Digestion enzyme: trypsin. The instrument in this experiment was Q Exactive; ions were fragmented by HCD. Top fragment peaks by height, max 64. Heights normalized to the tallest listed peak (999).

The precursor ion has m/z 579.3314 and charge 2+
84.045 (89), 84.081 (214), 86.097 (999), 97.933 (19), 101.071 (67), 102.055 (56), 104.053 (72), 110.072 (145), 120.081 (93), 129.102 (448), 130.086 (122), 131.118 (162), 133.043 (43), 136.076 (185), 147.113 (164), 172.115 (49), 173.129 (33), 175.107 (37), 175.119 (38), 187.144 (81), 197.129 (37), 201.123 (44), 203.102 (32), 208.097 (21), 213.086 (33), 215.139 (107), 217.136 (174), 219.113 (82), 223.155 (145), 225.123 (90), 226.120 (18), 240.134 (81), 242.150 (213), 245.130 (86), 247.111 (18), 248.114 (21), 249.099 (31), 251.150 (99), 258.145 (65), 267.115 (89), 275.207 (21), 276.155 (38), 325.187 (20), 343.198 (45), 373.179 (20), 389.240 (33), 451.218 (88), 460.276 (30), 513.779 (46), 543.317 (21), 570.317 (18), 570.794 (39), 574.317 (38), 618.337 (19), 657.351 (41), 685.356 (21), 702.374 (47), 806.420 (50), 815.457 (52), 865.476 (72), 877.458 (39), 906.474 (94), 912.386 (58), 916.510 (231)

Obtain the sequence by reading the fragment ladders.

Precursor m/z = 579.3314, charge = 2+, neutral mass = 1156.648 Da.

y ladder as read from the C-terminus, with water plus a proton (19.018) as the base:
y1 147.113: +128.095 = K
y2 276.155: +129.042 = E
y3 389.240: +113.085 = L/I
y4 460.276: +71.036 = A
y5 574.317: +114.041 = N
y6 702.374: +128.057 = Q
y7 815.457: +113.083 = L/I
y8 916.510: +101.053 = T
Mass difference, last y ion to MH+: 241.15 = tentatively L/I + Q, order unknown

Reading from the N-terminal end, the b series starts at a proton (1.007):
b2 242.150: +241.143 = tentatively L/I + Q, order unknown
b3 343.198: +101.048 = T

These singly charged ions give only part of the sequence: <241.143>TLQNALEK. L = Leu or Ile.

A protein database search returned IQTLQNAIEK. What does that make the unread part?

- IQ: calculated 241.143, observed 241.143
The whole peptide comes to 1156.645 Da, against 1156.648 measured.

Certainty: 99%
Peaks accounted for:
y1: 147.113
y2: 276.155
y3: 389.240
y4: 460.276
y5: 574.317
y6: 702.374
y7: 815.457
y8: 916.510
b2: 242.150
b3: 343.198
y1-H2O: 129.102
y1-NH3: 130.086
y2-H2O: 258.145
y6-NH3: 685.356
y9-H2O^2: 513.779
b2-NH3: 225.123
b3-H2O: 325.187
b8-NH3: 865.476
internal TL-CO: 187.144
internal TL-H2O: 197.129
internal TL: 215.139
immonium E-H2O: 84.045
immonium K-NH3: 84.081
immonium L/I: 86.097
immonium Q: 101.071
immonium E: 102.055